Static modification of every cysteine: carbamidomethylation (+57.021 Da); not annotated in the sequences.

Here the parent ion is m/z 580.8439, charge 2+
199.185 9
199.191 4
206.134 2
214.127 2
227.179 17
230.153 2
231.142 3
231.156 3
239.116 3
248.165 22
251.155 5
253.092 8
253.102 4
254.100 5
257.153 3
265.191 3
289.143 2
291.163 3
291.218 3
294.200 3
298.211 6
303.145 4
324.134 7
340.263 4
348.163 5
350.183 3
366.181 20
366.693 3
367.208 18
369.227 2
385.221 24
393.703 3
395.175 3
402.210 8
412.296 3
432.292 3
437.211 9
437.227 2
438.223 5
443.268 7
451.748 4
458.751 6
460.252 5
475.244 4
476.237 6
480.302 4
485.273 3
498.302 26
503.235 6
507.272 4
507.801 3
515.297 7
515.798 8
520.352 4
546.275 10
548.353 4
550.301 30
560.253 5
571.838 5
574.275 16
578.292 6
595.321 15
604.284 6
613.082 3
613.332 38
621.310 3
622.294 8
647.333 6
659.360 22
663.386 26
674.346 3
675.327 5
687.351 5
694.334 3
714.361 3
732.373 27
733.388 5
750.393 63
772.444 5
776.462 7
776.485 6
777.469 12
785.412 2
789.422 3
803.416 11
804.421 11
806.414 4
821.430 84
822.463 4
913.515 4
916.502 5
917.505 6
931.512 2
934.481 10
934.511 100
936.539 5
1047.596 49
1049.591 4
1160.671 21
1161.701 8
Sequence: ILIAHDIHTK 0.99
PTMs: none
Elemental formula: C53H89N15O14
Error: +1.6 ppm
Intensity explained: 63%
Bond coverage: 8 of 9
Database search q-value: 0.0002
Order not fixed by the main ion series: T9-K10
Labelled peaks: 934.511 (y8), 821.430 (y7), 750.393 (y6), 1047.596 (y9), 613.332 (y5), 732.373 (y6-H2O), 498.302 (y4), 663.386 (b6), 385.221 (y3), 248.165 (y2), 366.181 (int HDI), 367.208 (y3-H2O), 227.179 (b2), 595.321 (y5-H2O), 803.416 (y7-H2O), 515.798 (y9-H2O++ isotope), 253.092 (int HD), 402.210 (y7-H2O++), 324.134 (int AHD), 515.297 (y9-H2O++), 776.462 (b7), 503.235 (int HDIH), 458.751 (y8-H2O++), 917.505 (y8-H2O isotope), 571.838 (precursor-H2O++), 916.502 (y8-H2O), 480.302 (y4-H2O), 913.515 (b8), 340.263 (b3), 548.353 (b5), 366.693 (y6-H2O++), 239.116 (int HT), 230.153 (y2-H2O)

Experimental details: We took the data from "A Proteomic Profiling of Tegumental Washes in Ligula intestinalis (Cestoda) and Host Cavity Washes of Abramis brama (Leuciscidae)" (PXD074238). Sample details: extract: PBS wash with protease inhibitors. The peptides result from digestion with trypsin. Measured on timsTOF Pro.